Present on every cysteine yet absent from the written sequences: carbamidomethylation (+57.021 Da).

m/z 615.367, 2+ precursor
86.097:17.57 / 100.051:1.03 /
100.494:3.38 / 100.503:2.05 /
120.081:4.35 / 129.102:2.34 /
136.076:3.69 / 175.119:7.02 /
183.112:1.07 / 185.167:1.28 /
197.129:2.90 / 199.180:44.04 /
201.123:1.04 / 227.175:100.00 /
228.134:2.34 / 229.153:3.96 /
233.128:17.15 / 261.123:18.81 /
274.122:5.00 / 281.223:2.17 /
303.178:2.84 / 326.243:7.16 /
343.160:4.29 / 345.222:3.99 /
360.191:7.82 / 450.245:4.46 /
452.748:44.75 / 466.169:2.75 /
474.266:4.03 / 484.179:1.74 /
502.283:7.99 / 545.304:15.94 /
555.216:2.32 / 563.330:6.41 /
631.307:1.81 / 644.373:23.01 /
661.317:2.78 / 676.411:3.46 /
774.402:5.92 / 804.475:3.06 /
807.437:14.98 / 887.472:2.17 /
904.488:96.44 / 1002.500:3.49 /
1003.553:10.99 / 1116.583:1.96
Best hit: LLVPYVAEAVR - 0.99
Modifications: none
Calculated mass: 1228.7180 Da
Share of listed intensity explained: 85%
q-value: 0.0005
Taxon: Psylliodes chrysocephalus
Peaks accounted for:
mz,ion
86.097,L/I immonium
136.076,Y immonium
175.119,y1
197.129,internal VP
199.180,a2
227.175,b2
233.128,internal PY-28
261.123,internal PY
326.243,b3
345.222,y3
360.191,internal VPY
452.748,y8(2+)
474.266,y4
502.283,y9(2+)
545.304,y5
631.307,internal PYVAEA
644.373,y6
807.437,y7
904.488,y8
1003.553,y9

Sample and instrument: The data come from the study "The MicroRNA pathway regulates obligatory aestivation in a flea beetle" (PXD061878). The biological source of the sample is Psylliodes chrysocephalus. Sample conditions: material: whole body, adult females (pool of 4). Protease: trypsin. Recorded with HCD fragmentation (instrument: Q Exactive).